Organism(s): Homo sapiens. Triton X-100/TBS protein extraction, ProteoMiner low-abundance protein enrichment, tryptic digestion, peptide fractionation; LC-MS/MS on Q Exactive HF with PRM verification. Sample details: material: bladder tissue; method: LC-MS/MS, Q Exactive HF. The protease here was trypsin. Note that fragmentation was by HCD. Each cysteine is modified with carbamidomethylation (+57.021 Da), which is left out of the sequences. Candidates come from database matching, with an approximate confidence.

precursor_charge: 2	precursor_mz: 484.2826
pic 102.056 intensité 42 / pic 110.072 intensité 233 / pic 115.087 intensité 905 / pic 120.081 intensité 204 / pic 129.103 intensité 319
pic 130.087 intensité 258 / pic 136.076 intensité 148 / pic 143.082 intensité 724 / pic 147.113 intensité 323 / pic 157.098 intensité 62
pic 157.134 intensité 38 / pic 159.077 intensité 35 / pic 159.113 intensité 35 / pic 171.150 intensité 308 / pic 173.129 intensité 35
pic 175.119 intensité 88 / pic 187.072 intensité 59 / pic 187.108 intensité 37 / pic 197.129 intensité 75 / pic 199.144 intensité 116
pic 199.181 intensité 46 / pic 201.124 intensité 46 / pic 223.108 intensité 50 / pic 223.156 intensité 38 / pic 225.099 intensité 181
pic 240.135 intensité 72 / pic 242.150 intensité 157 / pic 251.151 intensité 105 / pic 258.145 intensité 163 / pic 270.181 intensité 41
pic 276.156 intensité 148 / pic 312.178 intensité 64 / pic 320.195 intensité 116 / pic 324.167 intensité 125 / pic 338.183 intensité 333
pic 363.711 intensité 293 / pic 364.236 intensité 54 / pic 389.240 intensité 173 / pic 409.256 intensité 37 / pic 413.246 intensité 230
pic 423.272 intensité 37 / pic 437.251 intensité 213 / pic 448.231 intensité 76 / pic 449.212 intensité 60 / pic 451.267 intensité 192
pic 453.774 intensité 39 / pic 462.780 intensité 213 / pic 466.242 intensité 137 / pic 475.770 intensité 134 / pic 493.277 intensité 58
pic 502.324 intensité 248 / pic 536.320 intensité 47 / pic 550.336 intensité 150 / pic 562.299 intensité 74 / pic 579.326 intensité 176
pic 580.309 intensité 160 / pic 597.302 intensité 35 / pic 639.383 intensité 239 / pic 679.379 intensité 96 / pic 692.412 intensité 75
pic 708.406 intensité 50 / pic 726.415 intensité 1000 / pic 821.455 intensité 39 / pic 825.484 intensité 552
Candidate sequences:
* (+43.01)-VVSHLIEK, 99%
Formula: C43H74N12O13; Explained intensity: 77%; Bond coverage: 7 of 7; Protein's organism: Homo sapiens; Order taken from the database: none
Marked peaks:
y6 726.415
a1 115.087
b1 143.082
y7 825.484
internal-SHL 338.183
y1 147.113
y1-H2O 129.103
y6²⁺ 363.711
y1-NH3 130.087
y4 502.324
y5 639.383
immonium H 110.072
y7²⁺ 413.246
internal-VSHL 437.251
internal-SHLI 451.267
internal-SH 225.099
b5 579.326
y3 389.240
y2-H2O 258.145
b2 242.150
y2 276.156
b4 466.242
prec-NH3²⁺ 475.770
internal-VSH 324.167
y5²⁺ 320.195
internal-HL 251.151
b4-H2O 448.231
b6 692.412
internal-HLIE 493.277
internal-HLI 364.236
y6-H2O 708.406
immonium E 102.056
b7 821.455
internal-HL-CO 223.156
internal-VS 187.108
internal-VS-CO 159.113